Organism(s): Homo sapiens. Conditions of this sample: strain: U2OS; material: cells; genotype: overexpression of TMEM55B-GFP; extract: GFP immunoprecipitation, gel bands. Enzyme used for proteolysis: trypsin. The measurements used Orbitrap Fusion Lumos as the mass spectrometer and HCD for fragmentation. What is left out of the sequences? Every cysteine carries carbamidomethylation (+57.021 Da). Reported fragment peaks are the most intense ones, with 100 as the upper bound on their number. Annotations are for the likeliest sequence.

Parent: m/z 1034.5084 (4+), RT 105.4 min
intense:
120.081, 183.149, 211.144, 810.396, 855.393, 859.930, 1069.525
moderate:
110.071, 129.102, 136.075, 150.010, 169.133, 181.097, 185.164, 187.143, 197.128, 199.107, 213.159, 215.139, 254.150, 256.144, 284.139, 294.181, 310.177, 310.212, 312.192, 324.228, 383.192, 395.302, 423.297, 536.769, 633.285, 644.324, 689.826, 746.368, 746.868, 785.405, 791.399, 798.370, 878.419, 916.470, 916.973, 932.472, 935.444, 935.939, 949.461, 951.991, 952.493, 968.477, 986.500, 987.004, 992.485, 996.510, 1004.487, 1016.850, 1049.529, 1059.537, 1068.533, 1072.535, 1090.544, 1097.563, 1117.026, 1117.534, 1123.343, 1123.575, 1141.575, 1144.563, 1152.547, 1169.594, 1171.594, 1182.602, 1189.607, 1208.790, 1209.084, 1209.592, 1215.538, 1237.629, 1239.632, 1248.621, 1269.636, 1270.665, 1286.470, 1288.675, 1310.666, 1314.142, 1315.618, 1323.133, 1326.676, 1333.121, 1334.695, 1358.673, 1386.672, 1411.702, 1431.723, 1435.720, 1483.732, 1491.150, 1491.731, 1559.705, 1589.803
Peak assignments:
| m/z | ion |
|---|---|
| 1215.538 | y11 |
| 1559.705 | y15 |
| 878.419 | y17++ |
| 935.444 | y18++ |
| 1117.026 | y21++ |
| 1152.547 | y22++ |
| 1209.084 | y23++ |
| 1004.487 | b8 |
| 633.285 | b10++ |
| 689.826 | b11++ |
| 1491.731 | b12 |
| 746.368 | b12++ |
| 810.396 | b13++ |
| 859.930 | b14++ |
| 916.470 | b15++ |
| 951.991 | b16++ |
| 1288.675 | b22++ |
| 1314.142 | y25-NH3++ |
| 986.500 | b17-H2O++ |
| 987.004 | b17-NH3++ |
| 1068.533 | b18-NH3++ |
| 110.071 | Imm-H |
| 136.075 | Imm-Y |
| 746.868 | b12++ M+1 |
| 916.973 | b15++ M+1 |
| 935.939 | y18++ M+1 |
| 952.493 | b16++ M+1 |
| 1117.534 | y21++ M+1 |
| 1209.592 | y23++ M+1 |
Possible sequences:
  (-17.03)-QRLEEEHVTCLLQVLASYINPVSSAVNGEAQSSHETR: 90%
Modifications: cyclisation to pyroglutamate on the N-terminus | Formula: C175H280N52O62S | Error: -0.8 ppm | Explained intensity: 33% | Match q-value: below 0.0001 | Protein match: Dual E2 ubiquitin-conjugating enzyme/E3 ubiquitin-protein ligase BIRC6 (BIRC6, Q9NR09) | Observed mass: 4134.004 Da